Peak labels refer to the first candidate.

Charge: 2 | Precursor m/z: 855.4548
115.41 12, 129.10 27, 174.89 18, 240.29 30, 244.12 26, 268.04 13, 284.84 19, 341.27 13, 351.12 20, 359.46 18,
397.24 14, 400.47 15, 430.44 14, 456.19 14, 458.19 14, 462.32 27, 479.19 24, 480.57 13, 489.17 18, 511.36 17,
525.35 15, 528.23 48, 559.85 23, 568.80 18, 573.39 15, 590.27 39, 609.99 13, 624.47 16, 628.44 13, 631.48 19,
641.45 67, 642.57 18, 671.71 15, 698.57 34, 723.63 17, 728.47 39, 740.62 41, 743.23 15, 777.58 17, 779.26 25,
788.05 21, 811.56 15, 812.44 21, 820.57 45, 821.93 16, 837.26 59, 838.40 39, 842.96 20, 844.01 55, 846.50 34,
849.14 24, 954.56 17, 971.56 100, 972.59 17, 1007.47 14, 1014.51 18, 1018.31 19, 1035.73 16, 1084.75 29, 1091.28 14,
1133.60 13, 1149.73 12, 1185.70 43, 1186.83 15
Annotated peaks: y2-H2O 129.10, b2-H2O 240.29, y3 244.12, y4 400.47, y5-NH3 511.36, b5 525.35, y5 528.23, y6-NH3 624.47, y6 641.45, y6 M+1 642.57, y13++ 698.57, y7 740.62, y8 811.56, precursor-H2O++ 846.50, y9-NH3 954.56, y9 971.56, y9 M+1 972.59, y10 1084.75, y11 1185.70, y11 M+1 1186.83
Possible peptides:
1. EQGPLTLC(cam)AVIQRPGA (prob. 0.99)
Modified residues: carbamidomethylation on C8
Chemical formula: C73H124N22O23S
Calculated mass: 1708.8930 Da
Precursor mass error: +1.2 ppm
Explained intensity: 40%
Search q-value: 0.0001

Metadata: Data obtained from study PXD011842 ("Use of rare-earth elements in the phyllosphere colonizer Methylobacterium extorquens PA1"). In terms of species, the sample is from Methylorubrum extorquens PA1. Sample details: strain: PA1; material: bacterial cells; setting: in planta (Arabidopsis thaliana phyllosphere). The proteins had been digested by trypsin. Fragment spectra were generated by HCD and measured on Orbitrap Fusion. Fragments were measured at unit resolution, so match them within 0.5 m/z.